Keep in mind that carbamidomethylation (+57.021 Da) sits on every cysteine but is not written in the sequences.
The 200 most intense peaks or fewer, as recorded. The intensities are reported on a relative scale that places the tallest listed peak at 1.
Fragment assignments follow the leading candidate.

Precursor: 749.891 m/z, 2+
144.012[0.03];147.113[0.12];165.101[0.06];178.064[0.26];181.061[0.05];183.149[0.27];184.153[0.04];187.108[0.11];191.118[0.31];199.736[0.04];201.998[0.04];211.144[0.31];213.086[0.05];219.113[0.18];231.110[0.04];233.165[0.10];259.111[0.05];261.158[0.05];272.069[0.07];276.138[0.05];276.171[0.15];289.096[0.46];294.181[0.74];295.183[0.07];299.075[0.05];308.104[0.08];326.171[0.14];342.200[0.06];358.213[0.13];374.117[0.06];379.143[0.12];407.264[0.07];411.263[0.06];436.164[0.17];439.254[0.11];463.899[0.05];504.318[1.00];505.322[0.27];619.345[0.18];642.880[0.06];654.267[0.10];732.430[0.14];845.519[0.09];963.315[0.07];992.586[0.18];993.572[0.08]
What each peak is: 504.32 y_4, 294.18 y_2, 289.10 internal CQ, 211.14 internal PI, 191.12 a_2, 183.15 internal PI-CO, 505.32 y_4 13C, 619.35 y_5, 219.11 b_2, 992.59 y_8, 436.16 internal FCQ, 276.17 y_2-H2O, 326.17 internal LDP, 732.43 y_6, 358.21 internal PIF, 147.11 y_1, 379.14 b_3, 439.25 internal ILDP, 233.17 internal FI-CO, 654.27 b_5, 845.52 y_7, 308.10 internal FC, 295.18 y_2 13C, 407.26 y_3, 342.20 internal ILD, 261.16 internal FI, 213.09 internal DP, 184.15 internal PI-CO 13C
Peptide matches: {"AFCQFILDPIFK": "99%"}
Modified residues: only the fixed ones | Monoisotopic mass: 1497.7690 Da | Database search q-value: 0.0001 | Precursor neutral mass: 1497.767 Da

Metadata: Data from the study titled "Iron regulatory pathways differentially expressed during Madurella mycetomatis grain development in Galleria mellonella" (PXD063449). Sampled organism(s): Madurella mycetomatis. Sample conditions: strain: MM55; material: mycelia; treatment: iron limitation; time: 7 days; medium: iron-deplete yeast nitrogen base with glucose and glutamine, pH 6.5; extract: SDS lysate, FASP tryptic digest. The proteins underwent trypsin digestion. MS/MS on Q Exactive, fragmentation by HCD.